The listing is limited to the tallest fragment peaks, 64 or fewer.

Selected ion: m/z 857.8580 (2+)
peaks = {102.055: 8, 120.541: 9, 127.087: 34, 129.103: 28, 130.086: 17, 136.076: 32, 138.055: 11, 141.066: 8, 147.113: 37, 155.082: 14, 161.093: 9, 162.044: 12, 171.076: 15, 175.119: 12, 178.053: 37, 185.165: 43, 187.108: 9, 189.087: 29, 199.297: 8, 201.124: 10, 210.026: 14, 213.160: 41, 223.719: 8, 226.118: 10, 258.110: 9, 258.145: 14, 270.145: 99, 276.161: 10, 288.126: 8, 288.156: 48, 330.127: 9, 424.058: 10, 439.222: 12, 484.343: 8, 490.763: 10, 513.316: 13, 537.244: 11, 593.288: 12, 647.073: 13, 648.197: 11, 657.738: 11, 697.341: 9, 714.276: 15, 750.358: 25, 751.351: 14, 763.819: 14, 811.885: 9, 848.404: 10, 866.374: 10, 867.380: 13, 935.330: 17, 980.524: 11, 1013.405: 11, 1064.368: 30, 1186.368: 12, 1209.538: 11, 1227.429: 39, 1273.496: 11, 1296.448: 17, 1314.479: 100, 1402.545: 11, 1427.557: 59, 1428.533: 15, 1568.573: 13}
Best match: STVISYEC(cam)C(cam)PGYEK, carrying a sodium ion in place of a proton (+21.982 Da) at an undetermined site (highly likely)
Observed mass: 1713.701 Da
Peak identities:
* 147.113 = y(1)
* 276.161 = y(2)
* 439.222 = y(3)
* 593.288 = y(5)
* 1064.368 = y(8)
* 1227.429 = y(9)
* 1314.479 = y(10)
* 657.738 = y(10) 2+
* 1427.557 = y(11)
* 714.276 = y(11) 2+
* 763.819 = y(12) 2+
* 189.087 = b(2)
* 288.156 = b(3)
* 1568.573 = b(13)
* 129.103 = y(1)-H2O
* 130.086 = y(1)-NH3
* 258.145 = y(2)-H2O
* 1296.448 = y(10)-H2O
* 171.076 = b(2)-H2O
* 270.145 = b(3)-H2O
* 161.093 = a(2)
* 127.087 = internal PG-CO
* 155.082 = internal PG
* 185.165 = internal VI-CO
* 201.124 = internal TV
* 213.160 = internal VI
* 102.055 = immonium E
* 136.076 = immonium Y

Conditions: Digest: trypsin. Run on Q Exactive.